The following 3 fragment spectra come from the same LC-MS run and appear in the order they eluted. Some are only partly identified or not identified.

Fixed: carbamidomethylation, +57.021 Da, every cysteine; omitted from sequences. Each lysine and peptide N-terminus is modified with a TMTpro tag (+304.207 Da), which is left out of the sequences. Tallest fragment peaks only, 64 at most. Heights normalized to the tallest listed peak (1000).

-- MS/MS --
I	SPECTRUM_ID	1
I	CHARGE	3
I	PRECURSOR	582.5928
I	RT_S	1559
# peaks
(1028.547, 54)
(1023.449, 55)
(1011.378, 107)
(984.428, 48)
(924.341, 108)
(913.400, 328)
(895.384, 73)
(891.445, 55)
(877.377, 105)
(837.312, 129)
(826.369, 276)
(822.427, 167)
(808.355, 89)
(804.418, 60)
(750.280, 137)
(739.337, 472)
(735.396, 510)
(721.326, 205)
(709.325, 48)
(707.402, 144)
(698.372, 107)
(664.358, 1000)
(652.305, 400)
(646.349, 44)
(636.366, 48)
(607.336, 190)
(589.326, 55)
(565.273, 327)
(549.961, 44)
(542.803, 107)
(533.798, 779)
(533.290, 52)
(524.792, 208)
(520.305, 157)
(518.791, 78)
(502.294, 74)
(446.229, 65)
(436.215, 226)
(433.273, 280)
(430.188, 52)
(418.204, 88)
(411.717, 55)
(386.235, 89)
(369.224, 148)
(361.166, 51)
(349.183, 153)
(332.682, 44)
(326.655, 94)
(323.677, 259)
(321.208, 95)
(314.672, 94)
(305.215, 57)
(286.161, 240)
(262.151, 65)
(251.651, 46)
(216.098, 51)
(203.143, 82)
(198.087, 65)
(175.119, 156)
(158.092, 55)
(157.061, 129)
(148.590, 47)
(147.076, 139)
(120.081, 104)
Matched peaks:
y(1): 175.12
y(2): 262.15
y(3): 349.18
y(6): 750.28
y(7): 837.31
y(8): 924.34
y(9): 1011.38
b(1): 433.27
b(2): 520.31
b(3): 607.34
b(4): 664.36
b(5): 735.40
b(6): 822.43
y(1)-NH3: 158.09
y(4)-H3PO4: 418.20
y(5)-H3PO4: 565.27
y(6)-H3PO4: 652.31
y(6)-H3PO4++: 326.66
y(7)-H3PO4: 739.34
y(8)-H3PO4: 826.37
y(9)-H3PO4: 913.40
b(2)-H2O: 502.29
b(3)-H2O: 589.33
b(4)-H2O: 646.35
b(6)-H2O: 804.42
b(7)-H2O: 891.45
a(4): 636.37
a(5): 707.40
internal-SGA-H2O: 198.09
internal-SGA: 216.10
imm F: 120.08
tag ion: 305.22
Best hit: QSSGASSSSFS[Phospho]SSR [85%] / QSSGASSSS[Phospho]FSSSR [10%]

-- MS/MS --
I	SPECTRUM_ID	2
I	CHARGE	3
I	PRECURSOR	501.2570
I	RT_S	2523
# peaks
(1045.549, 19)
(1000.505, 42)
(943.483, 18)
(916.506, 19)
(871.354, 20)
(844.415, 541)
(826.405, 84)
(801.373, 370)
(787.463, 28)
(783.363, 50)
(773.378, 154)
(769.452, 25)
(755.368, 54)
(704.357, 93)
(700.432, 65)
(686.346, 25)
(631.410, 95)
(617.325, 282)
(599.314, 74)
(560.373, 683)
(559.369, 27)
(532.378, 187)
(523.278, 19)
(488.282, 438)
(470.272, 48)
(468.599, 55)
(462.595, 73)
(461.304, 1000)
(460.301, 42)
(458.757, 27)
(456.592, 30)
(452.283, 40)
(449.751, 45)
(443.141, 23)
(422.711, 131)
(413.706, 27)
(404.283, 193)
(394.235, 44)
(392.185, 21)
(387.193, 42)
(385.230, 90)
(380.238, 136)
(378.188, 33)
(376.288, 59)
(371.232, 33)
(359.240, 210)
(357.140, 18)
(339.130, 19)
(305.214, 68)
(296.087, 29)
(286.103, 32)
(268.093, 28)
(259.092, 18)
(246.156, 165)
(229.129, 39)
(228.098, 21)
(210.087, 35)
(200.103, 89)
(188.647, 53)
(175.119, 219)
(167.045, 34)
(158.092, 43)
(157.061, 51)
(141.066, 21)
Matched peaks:
y(1): 175.12
y(2): 246.16
y(3): 359.24
y(4): 488.28
y(5): 617.33
y(6): 704.36
y(7): 871.35
b(1): 404.28
b(2): 461.30
b(3): 560.37
b(4): 631.41
y(1)-NH3: 158.09
y(2)-NH3: 229.13
y(4)-H2O: 470.27
y(5)-H2O: 599.31
y(6)-H2O: 686.35
y(7)-H3PO4: 773.38
y(7)-H3PO4++: 387.19
y(8)-H3PO4: 844.42
y(8)-H3PO4++: 422.71
y(9)-H3PO4: 943.48
y(10)-H3PO4: 1000.51
b(5)-H3PO4: 700.43
b(6)-H3PO4: 787.46
b(7)-H3PO4: 916.51
b(8)-H3PO4: 1045.55
a(1): 376.29
a(3): 532.38
p-H3PO4+++: 468.60
internal-EE: 259.09
tag ion: 305.21
Best hit: VGVAS[Phospho]SEELAR [95%]

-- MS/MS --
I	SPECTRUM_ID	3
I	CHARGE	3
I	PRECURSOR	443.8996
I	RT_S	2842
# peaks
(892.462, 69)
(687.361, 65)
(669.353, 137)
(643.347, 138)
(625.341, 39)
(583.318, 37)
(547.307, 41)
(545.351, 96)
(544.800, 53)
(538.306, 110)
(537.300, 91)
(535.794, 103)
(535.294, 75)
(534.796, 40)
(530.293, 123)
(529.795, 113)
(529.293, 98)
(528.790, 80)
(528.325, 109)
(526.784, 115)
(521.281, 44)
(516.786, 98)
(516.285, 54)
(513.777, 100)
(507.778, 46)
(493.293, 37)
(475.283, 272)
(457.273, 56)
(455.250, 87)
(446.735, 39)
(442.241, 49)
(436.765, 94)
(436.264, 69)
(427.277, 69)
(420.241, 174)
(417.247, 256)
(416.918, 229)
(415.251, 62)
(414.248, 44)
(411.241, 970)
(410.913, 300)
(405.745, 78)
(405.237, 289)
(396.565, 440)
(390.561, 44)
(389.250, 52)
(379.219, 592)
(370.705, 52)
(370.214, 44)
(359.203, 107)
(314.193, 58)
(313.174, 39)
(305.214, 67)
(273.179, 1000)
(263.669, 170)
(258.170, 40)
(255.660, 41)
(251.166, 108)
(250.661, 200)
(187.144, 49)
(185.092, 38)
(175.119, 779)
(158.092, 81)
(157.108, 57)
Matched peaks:
y(1): 175.12
y(4): 545.35
y(4)++: 273.18
y(6)++: 379.22
y(1)-H2O: 157.11
y(1)-NH3: 158.09
y(2)-NH3: 314.19
y(3)-NH3: 427.28
y(4)-NH3: 528.33
y(5)-NH3: 643.35
y(6)-H2O++: 370.21
y(6)-NH3++: 370.71
b(2)-H3PO4: 475.28
b(4)-H3PO4: 687.36
b(7)-H3PO4++: 529.29
p-H3PO4+++: 411.24
internal-PDTLR: 583.32
tag ion: 305.21
b(7)-H3PO4++ iso1: 529.80
b(7)-H3PO4++ iso2: 530.29
Best hit: TS[Phospho]PDTLRR [75%] / T[Phospho]SPDTLRR [10%]

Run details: The sample comes from Homo sapiens. SDS lysis, reduction/alkylation, methanol/chloroform precipitation, Lys-C/trypsin digestion, Fe-NTA phosphopeptide enrichment, TMTpro 18plex labelling, high-pH reversed-phase fractionation into 24 fractions, LC-MS/MS on Orbitrap Ascend. Experimental condition: run type: fraction series; extract: Fe-NTA phosphopeptide enrichment; fraction: 9. Digest: trypsin. The fragmentation method was HCD, and the measurements were made on Orbitrap Ascend.